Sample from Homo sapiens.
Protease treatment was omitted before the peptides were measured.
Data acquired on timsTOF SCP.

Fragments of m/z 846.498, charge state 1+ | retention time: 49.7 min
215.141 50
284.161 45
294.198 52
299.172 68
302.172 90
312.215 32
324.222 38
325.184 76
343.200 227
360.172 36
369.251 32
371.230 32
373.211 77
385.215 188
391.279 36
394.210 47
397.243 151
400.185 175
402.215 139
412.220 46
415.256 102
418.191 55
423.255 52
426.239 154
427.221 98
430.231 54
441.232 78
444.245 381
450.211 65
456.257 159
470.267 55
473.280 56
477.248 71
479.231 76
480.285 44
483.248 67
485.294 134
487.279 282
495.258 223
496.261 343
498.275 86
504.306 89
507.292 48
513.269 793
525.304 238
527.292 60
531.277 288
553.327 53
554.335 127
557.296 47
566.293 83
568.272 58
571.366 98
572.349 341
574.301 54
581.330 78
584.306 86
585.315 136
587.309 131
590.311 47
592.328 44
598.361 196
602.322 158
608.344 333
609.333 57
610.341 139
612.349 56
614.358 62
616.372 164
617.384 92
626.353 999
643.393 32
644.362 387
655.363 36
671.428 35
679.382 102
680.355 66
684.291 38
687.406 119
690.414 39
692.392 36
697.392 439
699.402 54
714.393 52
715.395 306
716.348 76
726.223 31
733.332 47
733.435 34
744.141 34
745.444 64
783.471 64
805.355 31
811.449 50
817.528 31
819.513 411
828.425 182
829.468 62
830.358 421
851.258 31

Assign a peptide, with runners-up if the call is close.
#1 TQITSIAI | 0.99

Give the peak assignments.
284.161: internal ITS-H2O
302.172: internal ITS
343.200: b3
373.211: internal TSIA
415.256: internal ITSI
426.239: b4-H2O
427.221: b4-NH3
430.231: internal QITS
444.245: b4
504.306: y5
513.269: b5-H2O
531.277: b5
616.372: a6
617.384: y6
626.353: b6-H2O
644.362: b6
687.406: a7
697.392: b7-H2O
715.395: b7
745.444: y7
829.468: precursor-NH3

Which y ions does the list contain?
y5, y6 and y7.

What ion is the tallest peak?
The peak at m/z 626.353 belongs to b6-H2O, i.e. the first 6 residues (TQITSI), charge 1+ after loss of water.

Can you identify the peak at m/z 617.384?
What appears at m/z 617.384 is y6, namely the last 6 residues (ITSIAI), charge 1+.